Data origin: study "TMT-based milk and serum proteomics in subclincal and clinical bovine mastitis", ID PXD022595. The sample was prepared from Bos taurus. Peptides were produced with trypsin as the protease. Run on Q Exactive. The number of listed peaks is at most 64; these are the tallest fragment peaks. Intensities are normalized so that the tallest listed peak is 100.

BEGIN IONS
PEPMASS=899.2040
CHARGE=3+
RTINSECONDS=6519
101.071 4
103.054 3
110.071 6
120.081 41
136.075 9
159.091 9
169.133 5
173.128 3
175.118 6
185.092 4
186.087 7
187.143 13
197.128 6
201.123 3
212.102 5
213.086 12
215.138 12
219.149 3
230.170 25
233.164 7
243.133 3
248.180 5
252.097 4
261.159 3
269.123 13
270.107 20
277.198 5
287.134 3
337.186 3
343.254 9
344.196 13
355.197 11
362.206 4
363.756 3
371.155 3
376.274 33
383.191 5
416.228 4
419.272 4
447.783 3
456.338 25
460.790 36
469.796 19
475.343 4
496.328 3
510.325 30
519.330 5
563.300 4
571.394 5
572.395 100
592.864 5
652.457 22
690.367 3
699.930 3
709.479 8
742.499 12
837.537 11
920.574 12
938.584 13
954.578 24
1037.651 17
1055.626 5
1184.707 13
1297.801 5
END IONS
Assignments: 376.274 [y1+], 475.343 [y2+], 572.395 [y3+], 742.499 [y5+], 954.578 [y7+], 1055.626 [y8+], 343.254 [b1+], 456.338 [b2+], 652.457 [b4+], 709.479 [b5+], 837.537 [b6+], 938.584 [b7+], 1037.651 [b8+], 1297.801 [b10+], 920.574 [b7-H2O+], 169.133 [int. PV-CO], 173.128 [int. TV-CO], 185.092 [int. PD-CO], 186.087 [int. GQ], 187.143 [int. IT-CO], 197.128 [int. PV], 201.123 [int. TV], 213.086 [int. PD], 215.138 [int. IT], 233.164 [int. FI-CO], 243.133 [int. IE], 261.159 [int. FI], 269.123 [int. GQT-H2O], 270.107 [int. PDG], 287.134 [int. GQT], 344.196 [int. FIT-H2O], 362.206 [int. FIT], 371.155 [int. TPDG], 383.191 [int. PDGI], 101.071 [imm(Q)], 120.081 [imm(F)], 230.170 [cleaved tag]
Top candidate: [TMT6plex]-LLPVGQTVFITIETPDGIPVK[TMT6plex] [99%]
Elemental formula: C121[13C]8H213N25[15N]2O34; Monoisotopic mass: 2694.5977 Da; Precursor mass error: -2.8 ppm; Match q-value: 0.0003; Source protein: Complement C3 (C3, Q2UVX4); Location: 155-175; Species: Bos taurus